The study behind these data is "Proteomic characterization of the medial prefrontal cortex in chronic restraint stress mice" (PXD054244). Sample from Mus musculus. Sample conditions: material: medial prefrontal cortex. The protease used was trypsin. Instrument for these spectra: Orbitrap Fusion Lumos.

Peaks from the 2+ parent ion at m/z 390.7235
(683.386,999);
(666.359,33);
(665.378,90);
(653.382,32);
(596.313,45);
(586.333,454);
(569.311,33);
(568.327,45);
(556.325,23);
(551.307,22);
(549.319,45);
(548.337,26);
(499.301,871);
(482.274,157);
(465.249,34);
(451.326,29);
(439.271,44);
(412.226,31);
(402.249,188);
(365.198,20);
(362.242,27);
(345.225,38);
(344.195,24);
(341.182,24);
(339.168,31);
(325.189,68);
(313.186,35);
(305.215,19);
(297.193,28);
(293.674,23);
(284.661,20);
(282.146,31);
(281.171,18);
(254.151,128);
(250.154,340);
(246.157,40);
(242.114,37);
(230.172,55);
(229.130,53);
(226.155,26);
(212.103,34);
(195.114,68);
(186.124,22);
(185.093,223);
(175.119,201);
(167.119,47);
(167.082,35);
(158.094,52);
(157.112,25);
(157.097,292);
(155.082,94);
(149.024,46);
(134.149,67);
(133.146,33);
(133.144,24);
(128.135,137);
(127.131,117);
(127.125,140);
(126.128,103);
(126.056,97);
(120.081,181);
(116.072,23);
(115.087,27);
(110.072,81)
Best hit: PPSPGVAR
Match probability: 99%
Alternatives: -
Mods: none
Precursor mass error: +4.4 ppm
Share of listed intensity explained: 73%
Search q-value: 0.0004
Taxon: Mus musculus
Peptide ends: one end was not made by the enzyme
Peak labels:
y1 175.119
y2 246.157
y3 345.225
y4 402.249
y5 499.301
y5++ 250.154
y6 586.333
y6++ 293.674
y7 683.386
b2 195.114
b3 282.146
y1-NH3 158.094
y2-NH3 229.130
y5-NH3 482.274
y6-H2O 568.327
y6-NH3 569.311
y6-H2O++ 284.661
y7-H2O 665.378
y7-NH3 666.359
a2 167.119
a3 254.151
int. PG 155.082
int. GV 157.097
int. PS-H2O 167.082
int. PS 185.093
int. SPG 242.114
int. PGVA 325.189
int. PSPG 339.168
int. SPGV 341.182